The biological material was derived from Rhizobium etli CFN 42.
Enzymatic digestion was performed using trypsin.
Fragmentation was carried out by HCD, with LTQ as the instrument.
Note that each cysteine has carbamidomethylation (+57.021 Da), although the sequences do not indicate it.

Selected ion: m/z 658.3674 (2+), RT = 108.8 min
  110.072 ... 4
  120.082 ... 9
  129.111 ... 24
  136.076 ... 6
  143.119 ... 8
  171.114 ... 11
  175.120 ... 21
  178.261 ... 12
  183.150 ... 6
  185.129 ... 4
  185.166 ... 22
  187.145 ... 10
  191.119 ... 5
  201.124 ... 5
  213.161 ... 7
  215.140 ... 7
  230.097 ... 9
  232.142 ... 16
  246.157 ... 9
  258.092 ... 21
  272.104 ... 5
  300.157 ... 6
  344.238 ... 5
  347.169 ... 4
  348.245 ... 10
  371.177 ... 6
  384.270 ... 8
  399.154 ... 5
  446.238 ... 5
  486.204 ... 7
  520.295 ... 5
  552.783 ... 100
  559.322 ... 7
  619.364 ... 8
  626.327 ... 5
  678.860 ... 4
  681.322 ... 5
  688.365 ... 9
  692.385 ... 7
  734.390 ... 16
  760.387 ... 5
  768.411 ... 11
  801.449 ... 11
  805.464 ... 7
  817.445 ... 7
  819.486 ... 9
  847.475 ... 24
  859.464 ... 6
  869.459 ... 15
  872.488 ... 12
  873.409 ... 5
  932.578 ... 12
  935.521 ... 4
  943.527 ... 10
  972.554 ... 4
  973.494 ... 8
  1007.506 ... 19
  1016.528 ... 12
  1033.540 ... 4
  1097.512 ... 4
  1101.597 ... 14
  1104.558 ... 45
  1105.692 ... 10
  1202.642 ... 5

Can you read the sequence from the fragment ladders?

With m/z 658.3674 and charge 2+, the precursor has a neutral mass of 1314.720 Da.

y ions in order from the C-terminus, measured from water plus a proton (19.018):
y1 175.120: +156.102 = R
y2 246.157: +71.037 = A
y4 446.238: +200.081 = maybe A + E; order not shown
y5 559.322: +113.084 = L/I
y6 688.365: +129.043 = E
y7 801.449: +113.084 = L/I
y8 872.488: +71.039 = A
y9 943.527: +71.039 = A
y11 1101.597: +158.070 = maybe A + S, or G + T; order not shown
y12 1202.642: +101.045 = T
Interval from the last y ion to the full peptide (MH+): 113.09 = L/I

So far the sequence reads LT<158.070>AALEL<200.081>AR, with masses in place of the unread parts. Read L as L or I.

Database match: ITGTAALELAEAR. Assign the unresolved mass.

158.070: GT, 158.069 by calculation
200.081: AE, 200.080 by calculation
The whole peptide comes to 1314.714 Da, against 1314.720 measured.

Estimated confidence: secure, 99%
Matched peaks: 175.120 y1, 187.145 a2, 215.140 b2, 246.157 y2, 446.238 y4, 559.322 y5, 688.365 y6, 801.449 y7, 872.488 y8, 943.527 y9, 1101.597 y11, 1202.642 y12